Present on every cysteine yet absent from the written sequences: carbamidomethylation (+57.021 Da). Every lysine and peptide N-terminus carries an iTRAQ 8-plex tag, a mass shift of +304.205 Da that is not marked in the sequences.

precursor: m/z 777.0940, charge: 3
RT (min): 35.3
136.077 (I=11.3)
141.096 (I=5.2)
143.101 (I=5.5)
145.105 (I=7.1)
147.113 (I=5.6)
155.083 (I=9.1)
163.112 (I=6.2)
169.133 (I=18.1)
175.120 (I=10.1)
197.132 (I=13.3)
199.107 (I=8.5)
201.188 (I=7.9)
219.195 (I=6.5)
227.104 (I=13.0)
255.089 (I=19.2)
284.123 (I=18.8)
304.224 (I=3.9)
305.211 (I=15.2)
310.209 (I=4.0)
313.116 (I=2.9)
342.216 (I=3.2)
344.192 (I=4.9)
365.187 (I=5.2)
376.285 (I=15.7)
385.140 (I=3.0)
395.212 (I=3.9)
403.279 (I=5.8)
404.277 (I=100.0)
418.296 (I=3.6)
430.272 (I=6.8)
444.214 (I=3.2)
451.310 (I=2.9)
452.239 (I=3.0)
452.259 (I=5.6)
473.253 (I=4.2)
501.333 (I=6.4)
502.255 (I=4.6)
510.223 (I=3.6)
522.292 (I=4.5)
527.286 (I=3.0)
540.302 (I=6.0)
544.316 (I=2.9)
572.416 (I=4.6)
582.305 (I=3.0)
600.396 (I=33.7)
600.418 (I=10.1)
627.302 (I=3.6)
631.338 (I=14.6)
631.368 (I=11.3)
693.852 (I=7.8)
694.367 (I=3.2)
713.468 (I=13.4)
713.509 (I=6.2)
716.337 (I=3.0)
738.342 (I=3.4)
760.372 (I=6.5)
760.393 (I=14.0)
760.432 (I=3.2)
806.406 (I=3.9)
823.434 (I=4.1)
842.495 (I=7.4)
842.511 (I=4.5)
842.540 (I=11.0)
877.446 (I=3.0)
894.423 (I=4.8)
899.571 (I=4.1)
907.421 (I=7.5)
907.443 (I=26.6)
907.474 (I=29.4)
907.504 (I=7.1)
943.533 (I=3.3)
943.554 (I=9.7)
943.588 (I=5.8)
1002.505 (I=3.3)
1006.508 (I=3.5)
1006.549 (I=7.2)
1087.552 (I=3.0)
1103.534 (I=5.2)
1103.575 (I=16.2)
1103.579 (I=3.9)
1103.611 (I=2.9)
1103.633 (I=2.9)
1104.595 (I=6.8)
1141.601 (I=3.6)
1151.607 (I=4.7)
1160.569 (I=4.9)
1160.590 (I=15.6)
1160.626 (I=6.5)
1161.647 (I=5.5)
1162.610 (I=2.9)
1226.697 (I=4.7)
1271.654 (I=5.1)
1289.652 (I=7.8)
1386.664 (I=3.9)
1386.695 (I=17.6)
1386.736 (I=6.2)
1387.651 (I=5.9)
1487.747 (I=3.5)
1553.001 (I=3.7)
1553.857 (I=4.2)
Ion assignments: 175.120: y1, 284.123: internal PEG, 305.211: whole tag, 310.209: internal PVL, 342.216: y3-NH3, 376.285: a1, 404.277: b1, 430.272: y4, 501.333: b2, 527.286: y5-NH3, 540.302: internal PVLET, 544.316: y5, 572.416: a3, 600.396: b3, 693.852: y13 2+, 760.393: y7, 842.540: b5, 907.474: y8, 943.588: b6, 1006.549: y9, 1103.579: y10, 1160.590: y11, 1226.697: b9, 1271.654: y12-H2O, 1289.652: y12, 1386.695: y13, 1487.747: y14
Putative peptide: VPVLETPEGPVFESNAIAR
Estimated probability: 99%
Close rivals: -
Modified residues: only the fixed ones
Precursor mass error: -1.3 ppm
Precursor neutral mass: 2328.260 Da

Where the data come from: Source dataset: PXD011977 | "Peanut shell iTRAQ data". The sample comes from Arachis hypogaea. Proteins were subjected to digestion with trypsin. The mass spectrometer was TripleTOF 5600.